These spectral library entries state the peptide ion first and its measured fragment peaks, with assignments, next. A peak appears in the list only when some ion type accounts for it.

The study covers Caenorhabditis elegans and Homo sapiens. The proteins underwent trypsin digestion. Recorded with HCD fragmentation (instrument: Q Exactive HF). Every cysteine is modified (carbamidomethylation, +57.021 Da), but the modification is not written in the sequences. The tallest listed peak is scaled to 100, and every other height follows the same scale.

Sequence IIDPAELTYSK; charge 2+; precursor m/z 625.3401
picco 199.181 int. 100 <a2>
picco 136.076 int. 41 <immonium Y>
picco 908.475 int. 37 <y8>
picco 227.176 int. 25 <b2>
picco 1023.501 int. 24 <y9>
picco 147.113 int. 24 <y1>
picco 129.102 int. 23 <y1-H2O>
picco 498.257 int. 21 <y4>
picco 298.140 int. 17 <PAE internal>
picco 130.087 int. 16 <y1-NH3>
picco 454.741 int. 15 <y8^2+>
picco 102.056 int. 13 <immonium E>
picco 342.203 int. 13 <b3>
picco 413.169 int. 12 <DPAE internal>
picco 811.422 int. 12 <y7>
picco 397.209 int. 12 <y3>
picco 234.146 int. 12 <y2>
picco 201.123 int. 12 <ID-CO internal>
picco 169.098 int. 12 <PA internal>
picco 611.345 int. 11 <y5>
picco 185.093 int. 10 <DP-CO internal>
picco 740.385 int. 10 <y6>
picco 284.124 int. 10 <DPA internal>
picco 213.087 int. 9 <DP internal>
picco 411.224 int. 9 <PAEL internal>
picco 229.119 int. 7 <ID internal>
picco 141.102 int. 6 <PA-CO internal>
picco 215.139 int. 6 <LT internal>
picco 197.129 int. 4 <LT-H2O internal>
picco 415.222 int. 4 <AELT internal>
picco 88.040 int. 4 <immonium D>
picco 187.145 int. 4 <LT-CO internal>
picco 675.338 int. 3 <PAELTY internal>
picco 243.135 int. 3 <EL internal>
picco 265.119 int. 3 <TY internal>
picco 1005.496 int. 3 <y9-H2O>
picco 216.135 int. 3 <y2-H2O>
Confidence: near certain, 99%

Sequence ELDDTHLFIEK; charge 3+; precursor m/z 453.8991
picco 147.113 int. 100 <y1>
picco 129.102 int. 91 <y1-H2O>
picco 130.087 int. 78 <y1-NH3>
picco 110.072 int. 68 <immonium H>
picco 120.081 int. 61 <immonium F>
picco 258.145 int. 61 <y2-H2O>
picco 215.139 int. 54 <a2>
picco 102.056 int. 45 <a1>
picco 276.155 int. 39 <y2>
picco 225.124 int. 37 <b2-H2O>
picco 393.729 int. 33 <y6^2+>
picco 469.168 int. 32 <DDTH internal>
picco 649.393 int. 31 <y5>
picco 444.254 int. 30 <y7^2+>
picco 536.312 int. 26 <y4>
picco 559.281 int. 23 <y9^2+>
picco 389.239 int. 18 <y3>
picco 352.197 int. 13 <THL internal>
picco 786.456 int. 13 <y6>
picco 467.226 int. 12 <DTHL internal>
picco 501.768 int. 11 <y8^2+>
picco 354.140 int. 11 <DTH internal>
picco 243.133 int. 9 <b2>
picco 550.280 int. 9 <y9-H2O^2+>
picco 398.220 int. 8 <HLF internal>
picco 499.269 int. 7 <THLF internal>
picco 511.303 int. 6 <HLFI internal>
picco 340.150 int. 6 <b3-H2O>
picco 492.760 int. 5 <y8-H2O^2+>
Confidence: near certain, 99%